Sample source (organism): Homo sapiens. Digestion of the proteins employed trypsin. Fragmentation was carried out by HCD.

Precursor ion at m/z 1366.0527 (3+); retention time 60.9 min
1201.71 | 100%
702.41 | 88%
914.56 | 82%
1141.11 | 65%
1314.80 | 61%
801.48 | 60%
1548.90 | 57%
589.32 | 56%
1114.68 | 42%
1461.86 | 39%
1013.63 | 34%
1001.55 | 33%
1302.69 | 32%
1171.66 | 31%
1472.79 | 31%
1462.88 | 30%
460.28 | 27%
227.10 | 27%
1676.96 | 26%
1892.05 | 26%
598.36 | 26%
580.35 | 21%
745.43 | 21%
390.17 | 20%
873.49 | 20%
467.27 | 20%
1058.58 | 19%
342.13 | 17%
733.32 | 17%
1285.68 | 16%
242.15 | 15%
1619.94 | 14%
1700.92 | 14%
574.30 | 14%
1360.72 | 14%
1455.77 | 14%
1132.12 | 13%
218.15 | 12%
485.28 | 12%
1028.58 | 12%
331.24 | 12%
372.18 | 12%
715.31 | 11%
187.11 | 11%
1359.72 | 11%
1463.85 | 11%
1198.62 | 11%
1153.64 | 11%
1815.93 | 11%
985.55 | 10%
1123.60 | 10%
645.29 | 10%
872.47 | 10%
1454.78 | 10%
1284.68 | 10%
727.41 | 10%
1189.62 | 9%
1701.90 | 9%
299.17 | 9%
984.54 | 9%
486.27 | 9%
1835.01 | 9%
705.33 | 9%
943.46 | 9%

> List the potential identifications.
SVIQGLFQQGLMGIEVDPEYGGTGASFLSTVLVIEELAK (confidence 99%)

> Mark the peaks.
1201.71: y11; 702.41: y6; 914.56: y8; 1141.11: y22++; 1314.80: y12; 801.48: y7; 1548.90: y14; 589.32: y5; 1114.68: y10; 1461.86: y13; 1013.63: y9; 1001.55: b9; 1302.69: b12; 1171.66: b11; 1472.79: b14; 460.28: y4; 227.10: internal PE; 1676.96: y16; 1892.05: y19; 598.36: b6; 580.35: b6-H2O; 745.43: b7; 390.17: internal PEY; 873.49: b8; 467.27: b5-H2O; 342.13: internal DPE; 1285.68: b12-NH3; 242.15: internal IQ; 1619.94: y15; 1700.92: b16; 1360.72: y26-NH3++; 1455.77: b14-NH3; 1132.12: y22-H2O++; 218.15: y2; 485.28: b5; 331.24: y3; 372.18: internal IEE; 187.11: b2; 1359.72: b13; 1198.62: y23++; 1153.64: b11-H2O; 1815.93: b17; 1454.78: b14-H2O; 1284.68: b12-H2O; 727.41: b7-H2O; 1189.62: y23-H2O++; 299.17: internal IQG; 1835.01: y18